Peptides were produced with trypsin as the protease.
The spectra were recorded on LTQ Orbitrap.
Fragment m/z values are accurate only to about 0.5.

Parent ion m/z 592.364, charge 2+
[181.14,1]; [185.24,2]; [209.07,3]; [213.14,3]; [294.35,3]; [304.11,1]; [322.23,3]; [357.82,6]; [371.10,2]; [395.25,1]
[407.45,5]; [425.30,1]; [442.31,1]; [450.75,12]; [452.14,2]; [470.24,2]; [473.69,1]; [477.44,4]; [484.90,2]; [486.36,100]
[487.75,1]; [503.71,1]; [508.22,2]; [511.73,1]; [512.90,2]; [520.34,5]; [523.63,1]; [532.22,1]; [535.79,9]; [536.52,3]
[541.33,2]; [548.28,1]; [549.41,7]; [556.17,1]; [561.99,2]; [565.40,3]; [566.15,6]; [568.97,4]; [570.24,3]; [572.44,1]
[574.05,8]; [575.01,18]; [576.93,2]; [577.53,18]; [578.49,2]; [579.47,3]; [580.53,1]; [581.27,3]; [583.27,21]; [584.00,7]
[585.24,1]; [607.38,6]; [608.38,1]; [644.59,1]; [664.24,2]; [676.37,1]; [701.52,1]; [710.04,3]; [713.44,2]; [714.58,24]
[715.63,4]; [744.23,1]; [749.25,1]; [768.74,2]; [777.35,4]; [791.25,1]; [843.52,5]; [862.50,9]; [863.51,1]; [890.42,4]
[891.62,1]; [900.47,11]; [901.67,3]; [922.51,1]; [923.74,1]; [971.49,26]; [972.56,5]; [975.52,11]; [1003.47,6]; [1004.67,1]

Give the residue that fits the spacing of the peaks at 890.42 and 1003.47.
The residue matching the gap of 113.05 is leucine or isoleucine (L/I), residue mass 113.08.

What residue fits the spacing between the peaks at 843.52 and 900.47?
A gap of 56.95 fits glycine (G), residue mass 57.02.

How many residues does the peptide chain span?
Peptide length = 11 residues.

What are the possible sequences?
LVAGEHGLIIR(+6.02)
Match probability: 99%

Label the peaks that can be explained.
486.36 (y9++), 971.49 (y9), 714.58 (y6), 583.27 (prec-H2O++), 577.53 (y5), 450.75 (y8++), 900.47 (y8), 975.52 (a10), 862.50 (a9), 535.79 (y10++), 357.82 (y6++), 607.38 (b6), 1003.47 (b10), 520.34 (y4), 972.56 (y9 M+1), 407.45 (y3), 843.52 (y7), 890.42 (b9), 777.35 (b8), 715.63 (y6 M+1), 294.35 (y2), 901.67 (y8 M+1), 213.14 (b2), 664.24 (b7), 578.49 (y5 M+1), 1004.67 (b10 M+1), 608.38 (b6 M+1)

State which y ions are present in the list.
y2, y3, y4, y5, y6, y7, y8, y9 and y10.

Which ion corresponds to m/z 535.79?
The m/z 535.79 peak is y10++, meaning the last 10 residues (VAGEHGLIIR), charge 2+.

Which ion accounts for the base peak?
The peak at m/z 486.36 belongs to y9++, i.e. the last 9 residues (AGEHGLIIR), charge 2+.

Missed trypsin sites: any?
None present.